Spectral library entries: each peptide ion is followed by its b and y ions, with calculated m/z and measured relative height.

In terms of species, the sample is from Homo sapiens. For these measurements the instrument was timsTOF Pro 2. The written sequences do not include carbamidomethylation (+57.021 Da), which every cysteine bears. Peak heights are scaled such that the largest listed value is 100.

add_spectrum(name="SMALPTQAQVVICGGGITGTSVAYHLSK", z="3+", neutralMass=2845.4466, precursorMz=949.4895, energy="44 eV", mzs=np.array([219.080,290.117,403.201,484.288,582.306,647.351,695.870,718.388,724.381,729.360,804.396,817.457,904.489,910.472,960.006,1005.536,1024.036,1059.554,1062.558,1123.583,1163.605,1174.107,1222.634,1239.677,1250.620,1279.176,1314.694,1333.711,1390.733,1447.754]), intensities=np.array([54,73,53,12,42,68,51,51,58,68,100,29,12,51,46,52,56,31,12,71,11,30,78,54,11,13,38,11,36,82]), ann=["b2","b3","b4","y4","y11 2+","y5","y14 2+","y6","y15 2+","b7","y16 2+","y7","y8","y18 2+","y19 2+","y9","y20 2+","y21 2+","y10","y22 2+","y11","y23 2+","y24 2+","b12","b25 2+","y25 2+","y26 2+","y13","y14","y15"])

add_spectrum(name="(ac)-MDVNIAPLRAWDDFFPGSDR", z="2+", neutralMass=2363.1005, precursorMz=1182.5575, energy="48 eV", mzs=np.array([434.199,531.252,825.389,940.416,1424.699,1539.726,1686.794]), intensities=np.array([72,92,81,100,67,67,64]), ann=["y4","y5","y7","y8","b12","b13","b14"])

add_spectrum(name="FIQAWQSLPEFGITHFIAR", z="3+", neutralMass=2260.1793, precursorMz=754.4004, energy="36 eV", mzs=np.array([261.160,359.240,389.218,460.255,506.309,531.298,643.367,644.346,646.335,700.888,744.404,744.415,774.393,808.433,901.473,914.521,936.991,1001.021,1057.563,1061.589,1190.632,1287.684,1487.801]), intensities=np.array([40,17,36,35,7,67,19,100,7,31,77,9,16,27,39,7,31,15,16,16,19,28,7]), ann=["b2","y3","b3","b4","y4","y9 2+","y5","y11 2+","b5","y12 2+","y13 2+","y6","b6","y14 2+","y15 2+","y8","y16 2+","y17 2+","y18 2+","y9","y10","y11","y13"])

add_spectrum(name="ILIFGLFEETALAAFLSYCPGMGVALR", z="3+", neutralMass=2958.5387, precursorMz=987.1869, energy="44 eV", mzs=np.array([340.259,400.726,458.309,544.349,562.273,657.433,703.392,800.445,933.544,960.475,1123.539,1210.571,1234.672,1347.756,1470.723]), intensities=np.array([33,16,33,84,73,60,75,100,61,69,39,19,18,15,15]), ann=["b3","y8 2+","y4","b5","y10 2+","b6","y7","y8","b8","y9","y10","y11","b11","b12","y13"])

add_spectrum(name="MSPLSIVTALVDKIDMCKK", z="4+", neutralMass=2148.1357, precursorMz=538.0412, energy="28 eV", mzs=np.array([435.238,566.279,568.794,681.306,728.401,922.485,1037.512,1136.580,1249.664]), intensities=np.array([100,88,17,39,42,47,17,59,37]), ann=["y3","y4","y9 2+","y5","b7","y7","y8","y9","y10"])

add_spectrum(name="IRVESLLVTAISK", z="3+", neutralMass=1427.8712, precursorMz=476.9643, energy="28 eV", mzs=np.array([234.145,270.192,347.229,418.266,498.303,519.314,585.336,618.382,698.420,731.466,811.504]), intensities=np.array([100,72,23,45,9,19,47,45,38,19,46]), ann=["y2","b2","y3","y4","b4","y5","b5","y6","b6","y7","b7"])

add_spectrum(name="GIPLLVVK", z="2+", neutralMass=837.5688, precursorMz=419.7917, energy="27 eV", mzs=np.array([246.181,345.250,458.334,571.418,668.471]), intensities=np.array([36,46,34,100,56]), ann=["y2","y3","y4","y5","y6"])

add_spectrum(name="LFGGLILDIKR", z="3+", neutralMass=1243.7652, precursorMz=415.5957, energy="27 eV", mzs=np.array([303.214,416.298,531.325,644.409,757.493,927.599,984.620]), intensities=np.array([48,13,100,66,48,13,27]), ann=["y2","y3","y4","y5","y6","y8","y9"])

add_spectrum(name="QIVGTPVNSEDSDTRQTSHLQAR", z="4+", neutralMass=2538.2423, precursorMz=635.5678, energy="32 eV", mzs=np.array([242.150,374.215,487.299,599.326,656.839,700.355,711.390,757.869,800.384,865.906,922.928,1020.988]), intensities=np.array([33,66,52,100,12,11,13,84,45,42,35,28]), ann=["b2","y3","y4","y10 2+","y11 2+","y12 2+","y6","y13 2+","b15 2+","y15 2+","y16 2+","y18 2+"])